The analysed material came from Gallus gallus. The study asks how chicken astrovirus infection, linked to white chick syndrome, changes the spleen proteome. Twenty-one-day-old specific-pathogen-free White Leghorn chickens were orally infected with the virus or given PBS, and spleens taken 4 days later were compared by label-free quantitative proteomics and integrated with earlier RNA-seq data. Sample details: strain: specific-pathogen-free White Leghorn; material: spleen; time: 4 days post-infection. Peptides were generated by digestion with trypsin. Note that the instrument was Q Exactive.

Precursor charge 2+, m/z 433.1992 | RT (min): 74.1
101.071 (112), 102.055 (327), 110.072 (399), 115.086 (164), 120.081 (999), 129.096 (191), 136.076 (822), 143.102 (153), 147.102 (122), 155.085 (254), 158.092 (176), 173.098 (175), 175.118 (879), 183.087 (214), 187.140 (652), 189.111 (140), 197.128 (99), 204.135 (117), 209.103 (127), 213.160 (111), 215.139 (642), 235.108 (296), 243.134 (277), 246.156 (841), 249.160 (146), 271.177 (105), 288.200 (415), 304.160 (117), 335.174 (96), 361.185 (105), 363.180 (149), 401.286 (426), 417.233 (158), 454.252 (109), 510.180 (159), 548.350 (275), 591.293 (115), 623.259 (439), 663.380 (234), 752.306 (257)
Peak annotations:
| m/z | ion |
|---|---|
| 102.055 | Imm-E |
| 158.092 | y1-17 |
| 175.118 | y1 |
| 215.139 | a2 |
| 243.134 | b2 |
| 246.156 | y2 |
| 361.185 | y3 |
| 510.180 | y4 |
| 623.259 | y5 |
| 752.306 | y6 |
Rank 1: LELC(+45.99)DAR
Est. probability: 0.99
Modified residues: methylthio (MMTS) blocking on C4
Molecular formula: C34H60N10O12S2
Calculated mass: 864.3834 Da
Precursor error: +0.6 ppm
Intensity explained: 35%
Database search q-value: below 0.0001
Observed mass: 864.384 Da
Residues the ladder does not order: none